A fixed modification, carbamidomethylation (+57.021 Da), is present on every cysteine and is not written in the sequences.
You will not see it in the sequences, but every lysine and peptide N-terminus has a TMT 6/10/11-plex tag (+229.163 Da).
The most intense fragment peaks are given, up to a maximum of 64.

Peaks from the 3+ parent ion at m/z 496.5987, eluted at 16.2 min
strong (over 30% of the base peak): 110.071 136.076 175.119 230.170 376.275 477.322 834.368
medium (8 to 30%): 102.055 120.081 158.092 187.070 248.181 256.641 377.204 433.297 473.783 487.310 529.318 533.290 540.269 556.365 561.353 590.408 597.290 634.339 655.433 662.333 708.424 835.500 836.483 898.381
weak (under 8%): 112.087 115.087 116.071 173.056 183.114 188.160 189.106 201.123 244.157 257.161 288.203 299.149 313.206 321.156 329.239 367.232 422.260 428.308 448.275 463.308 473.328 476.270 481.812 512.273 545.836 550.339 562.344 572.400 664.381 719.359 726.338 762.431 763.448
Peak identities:
376.275	y1
477.322	y2
590.408	y3
377.204	b1
540.269	b2
597.290	b3
726.338	b4
898.381	b6
572.400	y3-H2O
476.270	b2-CH4SO
533.290	b3-CH4SO
662.333	b4-CH4SO
719.359	b5-CH4SO
512.273	a2
102.055	immonium E
136.076	immonium Y
230.170	intact tag
Match: M[+15.9949]YGEGDLTK (99%)
Modifications: oxidation on M1; Chemical formula: C59[13C]8H108N12[15N]2O21S; Calculated mass: 1486.7743 Da; Share of listed intensity explained: 50%; Protein match: ATP synthase peripheral stalk subunit F6, mitochondrial (ATP5J, A0A8V0Y237); Neutral mass: 1486.774 Da; Order not shown by the fragments: G5-D6

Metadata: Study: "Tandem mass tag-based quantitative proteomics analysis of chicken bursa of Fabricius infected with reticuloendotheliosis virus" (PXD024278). Biological source: Gallus gallus. The sample: strain: specific-pathogen-free chicken; material: bursa of Fabricius; fraction: 5. Peptides were produced with trypsin as the protease. The peptide ions were fragmented by HCD; the mass spectrometer was Q Exactive Plus.